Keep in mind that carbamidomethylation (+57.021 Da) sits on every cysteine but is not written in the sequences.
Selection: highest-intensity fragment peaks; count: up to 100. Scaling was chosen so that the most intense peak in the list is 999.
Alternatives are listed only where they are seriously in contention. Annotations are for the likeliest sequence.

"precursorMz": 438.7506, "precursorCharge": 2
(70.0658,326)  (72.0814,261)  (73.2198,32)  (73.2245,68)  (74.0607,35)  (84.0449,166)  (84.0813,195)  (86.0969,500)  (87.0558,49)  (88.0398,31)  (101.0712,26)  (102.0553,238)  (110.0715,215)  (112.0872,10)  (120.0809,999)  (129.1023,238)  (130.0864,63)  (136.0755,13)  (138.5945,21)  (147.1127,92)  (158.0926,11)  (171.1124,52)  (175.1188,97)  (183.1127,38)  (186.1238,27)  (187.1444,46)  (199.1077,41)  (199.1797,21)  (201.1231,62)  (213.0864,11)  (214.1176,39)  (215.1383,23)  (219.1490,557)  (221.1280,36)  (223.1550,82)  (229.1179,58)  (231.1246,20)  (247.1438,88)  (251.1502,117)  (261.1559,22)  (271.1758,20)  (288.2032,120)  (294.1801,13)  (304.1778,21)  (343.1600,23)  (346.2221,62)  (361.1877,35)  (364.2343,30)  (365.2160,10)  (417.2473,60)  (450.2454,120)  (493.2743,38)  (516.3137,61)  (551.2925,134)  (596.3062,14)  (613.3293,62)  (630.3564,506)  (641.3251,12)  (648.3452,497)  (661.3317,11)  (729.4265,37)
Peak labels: 72.0814: imm(V), 84.0449: imm(E-H2O), 86.0969: imm(L/I), 87.0558: imm(N), 102.0553: imm(E), 112.0872: imm(R-NH3), 120.0809: imm(F), 158.0926: y1-NH3+, 175.1188: y1+, 186.1238: internal-VN-CO, 201.1231: internal-VE-CO, 214.1176: internal-VN, 219.1490: a2+, 229.1179: internal-VE, 247.1438: b2+, 271.1758: y2-NH3+, 288.2032: y2+, 343.1600: internal-NVE, 361.1877: b3+, 365.2160: y6++, 417.2473: y3+, 516.3137: y4+, 613.3293: y5-NH3+, 630.3564: y5+, 729.4265: y6+
Likeliest peptide: FVNVELR (prob. 0.98)
Mods: none; Molecular formula: C40H65N11O11; Calculated mass: 875.4865 Da; Matched intensity: 59%; Cleavages seen: 6 of 6; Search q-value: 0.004; From protein: Isoleucine--tRNA ligase, cytoplasmic (NEMVEDRAFT_v1g168885, A7SCA3); Organism: Nematostella vectensis; Order taken from the database: none

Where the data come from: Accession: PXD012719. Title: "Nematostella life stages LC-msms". The sample was prepared from Nematostella vectensis. Proteolysis was carried out with trypsin. Acquired on Q Exactive. Fragments with a clear isotope pattern were recalculated as singly charged ions.